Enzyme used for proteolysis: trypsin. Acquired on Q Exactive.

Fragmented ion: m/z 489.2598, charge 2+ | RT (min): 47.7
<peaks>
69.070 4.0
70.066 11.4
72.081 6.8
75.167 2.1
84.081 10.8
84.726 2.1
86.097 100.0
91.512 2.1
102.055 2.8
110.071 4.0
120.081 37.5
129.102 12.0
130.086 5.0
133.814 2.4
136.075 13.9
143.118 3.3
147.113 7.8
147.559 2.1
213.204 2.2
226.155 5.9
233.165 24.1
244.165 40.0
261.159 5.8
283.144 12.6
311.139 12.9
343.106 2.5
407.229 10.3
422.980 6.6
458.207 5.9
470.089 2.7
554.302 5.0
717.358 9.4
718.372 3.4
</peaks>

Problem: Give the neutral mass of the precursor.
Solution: By the relation M = (m/z − 1.00728) × 2, M is 976.505 Da.

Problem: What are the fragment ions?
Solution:
147.113 y1
244.165 y2
407.229 y3
554.302 y4
717.358 y5
261.159 b2
129.102 y1-H2O
130.086 y1-NH3
226.155 y2-H2O
233.165 a2
283.144 internal FY-CO
311.139 internal FY
458.207 internal FYF
70.066 imm. P
84.081 imm. K-NH3
86.097 imm. L/I
120.081 imm. F
136.075 imm. Y

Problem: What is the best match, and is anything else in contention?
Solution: IFYFYPK
Estimated confidence: high

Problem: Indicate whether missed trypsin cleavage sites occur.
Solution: Count: 0.

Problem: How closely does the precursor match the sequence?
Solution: From the calculated m/z, 489.2602, an error of -0.8 ppm follows.